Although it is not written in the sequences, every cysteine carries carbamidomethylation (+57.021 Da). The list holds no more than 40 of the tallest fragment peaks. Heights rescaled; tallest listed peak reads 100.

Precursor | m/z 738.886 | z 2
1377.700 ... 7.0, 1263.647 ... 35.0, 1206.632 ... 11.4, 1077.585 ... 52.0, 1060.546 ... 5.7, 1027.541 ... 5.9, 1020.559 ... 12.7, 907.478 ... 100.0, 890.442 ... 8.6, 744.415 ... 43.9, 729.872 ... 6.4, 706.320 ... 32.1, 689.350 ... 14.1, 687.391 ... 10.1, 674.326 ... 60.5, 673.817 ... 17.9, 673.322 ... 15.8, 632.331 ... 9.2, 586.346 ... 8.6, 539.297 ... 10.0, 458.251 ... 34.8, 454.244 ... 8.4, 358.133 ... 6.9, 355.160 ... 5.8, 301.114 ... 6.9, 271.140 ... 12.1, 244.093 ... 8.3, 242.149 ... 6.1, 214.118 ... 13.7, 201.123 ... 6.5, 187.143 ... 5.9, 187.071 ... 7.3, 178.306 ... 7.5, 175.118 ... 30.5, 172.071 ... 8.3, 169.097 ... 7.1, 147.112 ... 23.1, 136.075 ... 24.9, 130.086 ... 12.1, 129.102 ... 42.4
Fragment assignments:
- 175.118: y1 +R
- 458.251: y3 +PW
- 586.346: y4 +K
- 687.391: y5 +T
- 744.415: y6 +G
- 907.478: y7 +Y
- 454.244: y7^2
- 1020.559: y8 +I
- 1077.585: y9 +G
- 539.297: y9^2
- 1206.632: y10 +E
- 1263.647: y11 +G
- 632.331: y11^2
- 1377.700: y12 +N
- 689.350: y12^2
- 214.118: b2 +VN
- 271.140: b3 +G
- 890.442: y7-NH3
- 1060.546: y9-NH3
- 729.872: precursor-H2O^2
- 172.071: NG internal
- 187.071: GE internal
- 244.093: GEG internal
- 301.114: NGE internal
- 358.133: NGEG internal
- 136.075: immonium Y
Match: VNGEGIYGTKPWR (very strong, 99%)
PTMs: none
Calculated monoisotopic mass: 1475.7521 Da
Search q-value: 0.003
Precursor neutral mass: 1475.757 Da
Peptide ends: one end was not made by the enzyme
Order taken from the database: P11-W12

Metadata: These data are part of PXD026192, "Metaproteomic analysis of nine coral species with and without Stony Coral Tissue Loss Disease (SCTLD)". Sample details: organism: Meandrina meandrites; material: coral nubbin (tissue with skeleton). Proteolysis: trypsin. For these measurements the instrument was Orbitrap Fusion Lumos.